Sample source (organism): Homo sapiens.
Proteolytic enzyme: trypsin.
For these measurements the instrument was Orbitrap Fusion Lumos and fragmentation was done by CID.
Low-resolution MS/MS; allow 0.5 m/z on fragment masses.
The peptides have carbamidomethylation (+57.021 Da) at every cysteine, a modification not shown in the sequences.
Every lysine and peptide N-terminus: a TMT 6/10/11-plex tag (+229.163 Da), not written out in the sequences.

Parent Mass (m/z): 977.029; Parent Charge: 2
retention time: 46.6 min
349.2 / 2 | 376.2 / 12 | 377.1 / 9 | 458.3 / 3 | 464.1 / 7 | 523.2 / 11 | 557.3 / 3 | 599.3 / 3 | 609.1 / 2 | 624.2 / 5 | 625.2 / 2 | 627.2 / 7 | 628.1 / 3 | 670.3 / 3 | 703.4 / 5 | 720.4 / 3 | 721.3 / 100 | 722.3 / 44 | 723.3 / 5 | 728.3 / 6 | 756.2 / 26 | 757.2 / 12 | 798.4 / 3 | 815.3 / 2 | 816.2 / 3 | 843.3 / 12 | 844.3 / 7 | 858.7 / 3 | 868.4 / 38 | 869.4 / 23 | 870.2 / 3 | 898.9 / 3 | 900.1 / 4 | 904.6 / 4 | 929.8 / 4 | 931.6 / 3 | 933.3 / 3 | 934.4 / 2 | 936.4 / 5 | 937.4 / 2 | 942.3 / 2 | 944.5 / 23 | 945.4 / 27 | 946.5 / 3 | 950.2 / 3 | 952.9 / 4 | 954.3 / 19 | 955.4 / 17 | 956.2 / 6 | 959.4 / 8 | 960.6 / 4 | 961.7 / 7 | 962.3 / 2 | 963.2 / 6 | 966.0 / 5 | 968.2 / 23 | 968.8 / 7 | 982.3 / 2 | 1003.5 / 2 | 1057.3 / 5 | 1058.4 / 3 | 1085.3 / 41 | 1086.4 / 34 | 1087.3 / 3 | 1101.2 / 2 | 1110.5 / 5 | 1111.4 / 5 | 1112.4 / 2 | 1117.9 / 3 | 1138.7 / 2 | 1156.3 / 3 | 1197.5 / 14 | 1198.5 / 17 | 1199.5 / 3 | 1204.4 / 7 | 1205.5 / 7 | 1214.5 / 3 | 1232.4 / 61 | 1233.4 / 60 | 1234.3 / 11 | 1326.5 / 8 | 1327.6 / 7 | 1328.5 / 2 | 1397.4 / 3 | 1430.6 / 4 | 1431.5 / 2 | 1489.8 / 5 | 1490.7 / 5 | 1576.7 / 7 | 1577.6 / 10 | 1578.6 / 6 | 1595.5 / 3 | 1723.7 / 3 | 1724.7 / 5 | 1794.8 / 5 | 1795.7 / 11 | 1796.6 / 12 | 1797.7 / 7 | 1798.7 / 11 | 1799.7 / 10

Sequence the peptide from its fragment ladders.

Charge 2+ and m/z 977.029 put the neutral mass of the precursor at 1952.043 Da.

We read the y series from the C-terminus, starting from water plus a proton (19.018):
y1 376.2: +357.2 = K(+229.16)
y2 523.2: +147.0 = F
y3 624.2: +101.0 = T
y4 721.3: +97.1 = P
y5 868.4: +147.1 = F
y7 1110.5: +242.1 = perhaps E + L/I, or N + Q (order unknown)
y8 1197.5: +87.0 = S
y9 1326.5: +129.0 = E
y10 1489.8: +163.3 = Y
y11 1576.7: +86.9 = S
Spacing between the final y ion and MH+: 376.4 = F with the terminal +229.16

b fragments, read from the N-terminus, starting with one proton (1.007):
b1 377.1: +376.1 = F with the terminal +229.16
b2 464.1: +87.0 = S
b3 627.2: +163.1 = Y
b4 756.2: +129.0 = E
b5 843.3: +87.1 = S
b7 1085.3: +242.0 = perhaps E + L/I, or N + Q (order unknown)
b8 1232.4: +147.1 = F
b10 1430.6: +198.2 = perhaps P + T, or V + V (order unknown)
b11 1577.6: +147.0 = F
From the final b ion to the whole peptide (MH+ minus water): 357.4 = K(+229.16)

These singly charged ions give only part of the sequence: FSYES{242.0}FPTFK.

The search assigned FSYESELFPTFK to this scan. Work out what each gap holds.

- EL: calculated 242.127, observed 242.0
Total: 1952.034 Da calculated, 1952.043 Da from the precursor.

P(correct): 99%
Fragment assignments: 376.2 -> y1, 523.2 -> y2, 624.2 -> y3, 721.3 -> y4, 868.4 -> y5, 1110.5 -> y7, 1197.5 -> y8, 1326.5 -> y9, 1489.8 -> y10, 1576.7 -> y11, 377.1 -> b1, 464.1 -> b2, 627.2 -> b3, 756.2 -> b4, 843.3 -> b5, 1085.3 -> b7, 1232.4 -> b8, 1430.6 -> b10, 1577.6 -> b11, 703.4 -> y4-H2O, 609.1 -> b3-H2O, 954.3 -> b6-H2O, 1214.5 -> b8-H2O, 349.2 -> a1, 728.3 -> a4, 815.3 -> a5, 1204.4 -> a8, 968.2 -> parent-H2O²⁺, 625.2 -> y3 13C, 628.1 -> b3 13C, 722.3 -> y4 13C, 757.2 -> b4 13C, 844.3 -> b5 13C, 869.4 -> y5 13C, 1086.4 -> b7 13C, 1233.4 -> b8 13C, 1327.6 -> y9 13C, 1431.5 -> b10 13C, 1490.7 -> y10 13C, 1578.6 -> b11 13C